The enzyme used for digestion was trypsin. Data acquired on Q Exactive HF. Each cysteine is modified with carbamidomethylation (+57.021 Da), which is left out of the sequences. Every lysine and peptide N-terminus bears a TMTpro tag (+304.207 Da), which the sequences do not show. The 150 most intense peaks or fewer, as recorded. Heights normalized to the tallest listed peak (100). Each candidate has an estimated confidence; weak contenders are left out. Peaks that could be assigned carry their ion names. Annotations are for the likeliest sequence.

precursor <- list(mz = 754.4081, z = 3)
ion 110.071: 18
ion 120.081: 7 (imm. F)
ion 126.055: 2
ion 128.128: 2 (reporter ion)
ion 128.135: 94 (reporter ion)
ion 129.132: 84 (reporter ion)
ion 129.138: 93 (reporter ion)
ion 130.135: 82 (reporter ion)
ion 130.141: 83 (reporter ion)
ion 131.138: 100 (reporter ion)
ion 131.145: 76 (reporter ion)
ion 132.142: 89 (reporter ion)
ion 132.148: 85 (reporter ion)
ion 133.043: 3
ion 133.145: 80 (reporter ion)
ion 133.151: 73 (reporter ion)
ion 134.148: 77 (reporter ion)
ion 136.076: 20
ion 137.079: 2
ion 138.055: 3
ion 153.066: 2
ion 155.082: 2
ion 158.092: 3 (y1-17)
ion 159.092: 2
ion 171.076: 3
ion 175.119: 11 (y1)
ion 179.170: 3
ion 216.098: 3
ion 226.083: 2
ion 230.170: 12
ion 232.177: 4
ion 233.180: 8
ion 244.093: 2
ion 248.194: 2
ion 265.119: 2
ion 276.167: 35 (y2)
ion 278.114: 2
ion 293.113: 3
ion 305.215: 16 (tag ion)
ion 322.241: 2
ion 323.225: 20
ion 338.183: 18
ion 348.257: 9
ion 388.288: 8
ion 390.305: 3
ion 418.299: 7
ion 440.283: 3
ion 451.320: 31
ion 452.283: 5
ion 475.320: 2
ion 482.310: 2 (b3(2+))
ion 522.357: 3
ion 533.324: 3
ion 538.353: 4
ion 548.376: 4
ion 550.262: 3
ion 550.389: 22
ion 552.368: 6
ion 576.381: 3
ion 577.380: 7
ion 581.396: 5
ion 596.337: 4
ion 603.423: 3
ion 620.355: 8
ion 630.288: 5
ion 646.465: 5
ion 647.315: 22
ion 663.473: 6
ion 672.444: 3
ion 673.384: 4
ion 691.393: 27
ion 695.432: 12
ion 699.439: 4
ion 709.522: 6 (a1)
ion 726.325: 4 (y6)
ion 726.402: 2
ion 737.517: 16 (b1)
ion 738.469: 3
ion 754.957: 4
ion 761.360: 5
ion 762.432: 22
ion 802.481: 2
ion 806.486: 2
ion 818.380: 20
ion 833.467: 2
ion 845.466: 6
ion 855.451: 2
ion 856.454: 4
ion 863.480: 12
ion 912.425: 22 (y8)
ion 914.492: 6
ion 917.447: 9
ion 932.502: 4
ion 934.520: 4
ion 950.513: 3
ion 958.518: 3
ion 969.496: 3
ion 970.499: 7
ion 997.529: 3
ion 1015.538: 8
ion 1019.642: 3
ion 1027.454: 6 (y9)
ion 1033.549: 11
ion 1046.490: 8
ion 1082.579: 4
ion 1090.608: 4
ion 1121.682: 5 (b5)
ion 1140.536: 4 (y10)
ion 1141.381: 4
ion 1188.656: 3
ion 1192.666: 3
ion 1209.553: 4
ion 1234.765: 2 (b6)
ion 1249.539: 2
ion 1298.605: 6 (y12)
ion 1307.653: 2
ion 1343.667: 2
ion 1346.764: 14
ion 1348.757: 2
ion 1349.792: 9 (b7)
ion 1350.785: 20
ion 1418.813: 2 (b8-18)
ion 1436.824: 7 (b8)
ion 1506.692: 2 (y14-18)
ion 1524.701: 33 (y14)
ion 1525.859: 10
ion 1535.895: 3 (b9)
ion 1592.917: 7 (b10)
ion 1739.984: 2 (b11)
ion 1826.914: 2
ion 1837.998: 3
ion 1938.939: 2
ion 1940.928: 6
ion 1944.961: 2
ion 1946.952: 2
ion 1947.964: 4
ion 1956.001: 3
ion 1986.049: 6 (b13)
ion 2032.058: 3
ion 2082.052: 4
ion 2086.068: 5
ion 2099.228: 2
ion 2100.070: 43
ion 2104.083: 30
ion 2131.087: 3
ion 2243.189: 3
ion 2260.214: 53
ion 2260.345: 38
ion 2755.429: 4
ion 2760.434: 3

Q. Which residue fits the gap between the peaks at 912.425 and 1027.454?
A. gap=115.029; residue=asparagine (N) with deamidation; residue mass=115.027

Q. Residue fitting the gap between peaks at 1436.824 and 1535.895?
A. Gap: 99.071 | Match: valine (V) | Residue mass: 99.068

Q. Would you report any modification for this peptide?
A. Yes, it has deamidation on N7.

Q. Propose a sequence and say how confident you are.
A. KPEGTIN(deam)SVGFMDTR
Confidence: 99%